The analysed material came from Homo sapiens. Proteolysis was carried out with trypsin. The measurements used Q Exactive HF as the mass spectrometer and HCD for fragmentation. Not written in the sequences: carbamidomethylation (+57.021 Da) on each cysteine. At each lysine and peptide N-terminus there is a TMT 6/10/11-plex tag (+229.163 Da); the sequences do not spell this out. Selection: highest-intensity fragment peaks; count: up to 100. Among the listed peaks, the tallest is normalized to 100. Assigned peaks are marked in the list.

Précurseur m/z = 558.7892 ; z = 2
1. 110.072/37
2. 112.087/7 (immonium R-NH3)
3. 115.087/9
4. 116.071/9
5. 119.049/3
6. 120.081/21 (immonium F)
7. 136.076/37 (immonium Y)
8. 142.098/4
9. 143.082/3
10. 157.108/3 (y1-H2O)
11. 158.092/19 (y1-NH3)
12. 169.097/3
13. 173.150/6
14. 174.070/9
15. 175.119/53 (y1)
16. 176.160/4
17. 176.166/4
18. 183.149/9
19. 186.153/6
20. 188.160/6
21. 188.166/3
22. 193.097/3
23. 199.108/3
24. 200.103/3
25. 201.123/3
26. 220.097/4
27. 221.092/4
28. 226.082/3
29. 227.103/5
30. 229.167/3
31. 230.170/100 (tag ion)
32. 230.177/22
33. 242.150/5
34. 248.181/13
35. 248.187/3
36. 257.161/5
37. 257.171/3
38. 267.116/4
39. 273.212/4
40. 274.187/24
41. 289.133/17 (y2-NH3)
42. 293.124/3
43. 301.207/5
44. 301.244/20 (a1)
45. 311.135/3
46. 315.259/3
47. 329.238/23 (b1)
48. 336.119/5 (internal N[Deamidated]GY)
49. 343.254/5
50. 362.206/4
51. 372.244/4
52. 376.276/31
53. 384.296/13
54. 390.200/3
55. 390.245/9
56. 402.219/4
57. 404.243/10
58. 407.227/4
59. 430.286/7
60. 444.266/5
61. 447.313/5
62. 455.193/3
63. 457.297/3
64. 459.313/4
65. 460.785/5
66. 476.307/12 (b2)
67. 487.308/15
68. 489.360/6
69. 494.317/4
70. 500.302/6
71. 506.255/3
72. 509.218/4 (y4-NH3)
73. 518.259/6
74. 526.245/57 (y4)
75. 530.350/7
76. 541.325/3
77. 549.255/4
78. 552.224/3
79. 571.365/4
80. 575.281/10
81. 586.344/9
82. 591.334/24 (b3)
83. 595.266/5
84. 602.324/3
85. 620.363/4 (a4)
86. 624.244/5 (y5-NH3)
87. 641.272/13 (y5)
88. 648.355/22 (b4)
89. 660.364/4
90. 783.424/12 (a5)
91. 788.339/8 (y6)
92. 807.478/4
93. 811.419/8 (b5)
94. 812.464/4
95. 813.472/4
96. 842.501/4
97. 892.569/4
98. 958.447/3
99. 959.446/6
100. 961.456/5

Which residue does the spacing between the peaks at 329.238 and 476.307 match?
With a residue mass of 147.068, phenylalanine (F) matches the gap of 147.069.

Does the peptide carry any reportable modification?
Yep: deamidation on N3.

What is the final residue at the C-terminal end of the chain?
R = arginine.

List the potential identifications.
VFN[Deamidated]GYMR
Match probability: 99%

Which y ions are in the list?
y1, y4, y5 and y6.

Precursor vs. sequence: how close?
Against the calculated m/z of 558.7891, the error is +0.2 ppm.

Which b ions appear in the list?
b1, b2, b3, b4 and b5.